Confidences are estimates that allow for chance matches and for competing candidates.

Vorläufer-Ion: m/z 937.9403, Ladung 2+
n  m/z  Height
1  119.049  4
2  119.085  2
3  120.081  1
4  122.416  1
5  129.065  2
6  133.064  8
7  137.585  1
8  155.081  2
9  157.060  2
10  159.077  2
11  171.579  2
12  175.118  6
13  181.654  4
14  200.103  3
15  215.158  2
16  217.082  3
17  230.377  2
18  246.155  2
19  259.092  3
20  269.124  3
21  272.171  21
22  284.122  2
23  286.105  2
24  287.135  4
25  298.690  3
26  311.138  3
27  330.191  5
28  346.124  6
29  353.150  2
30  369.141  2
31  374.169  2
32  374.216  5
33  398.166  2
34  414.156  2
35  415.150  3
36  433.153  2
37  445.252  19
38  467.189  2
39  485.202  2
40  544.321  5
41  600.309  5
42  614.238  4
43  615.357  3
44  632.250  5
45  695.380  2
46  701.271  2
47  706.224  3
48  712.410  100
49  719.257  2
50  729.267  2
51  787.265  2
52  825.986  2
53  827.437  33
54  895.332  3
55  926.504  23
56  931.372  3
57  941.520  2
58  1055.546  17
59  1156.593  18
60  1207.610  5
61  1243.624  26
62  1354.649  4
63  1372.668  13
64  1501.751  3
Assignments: 712.410 [y7] | 827.437 [y8] | 1243.624 [y12] | 926.504 [y9] | 445.252 [y4] | 1156.593 [y11] | 1055.546 [y10] | 1372.668 [y13] | 346.124 [internal SEE] | 175.118 [y1] | 632.250 [b7] | 544.321 [y5] | 374.216 [y3] | 287.135 [b4] | 1354.649 [y13-18] | 614.238 [b7-18] | 259.092 [internal EE] | 931.372 [b10-18] | 217.082 [internal SE] | 200.103 [b3] | 615.357 [y6] | 269.124 [b4-18] | 701.271 [b8-18] | 246.155 [y2] | 374.169 [b5] | 129.065 [b2] | 485.202 [b6-18] | 433.153 [internal SSEE] | 695.380 [y7-17] | 284.122 [internal DPA] | 159.077 [internal AS]
ID: GAASSEESTEVDPAVAQAR (almost certain, 99%)
Chemical formula: C75H123N23O33 | Mass error: +0.4 ppm | Matched intensity: 75% | Backbone bonds with an ion: 17 of 18 | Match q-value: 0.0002 | Source protein: Uncharacterized protein Rv1324 (Rv1324, P9WG61) | Neutral mass: 1873.866 Da | Order not fixed by the main ion series: G1-A2

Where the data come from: The origin of the sample is Mycobacterium tuberculosis H37Rv. The digesting enzyme was trypsin. MS/MS acquired on Orbitrap Eclipse.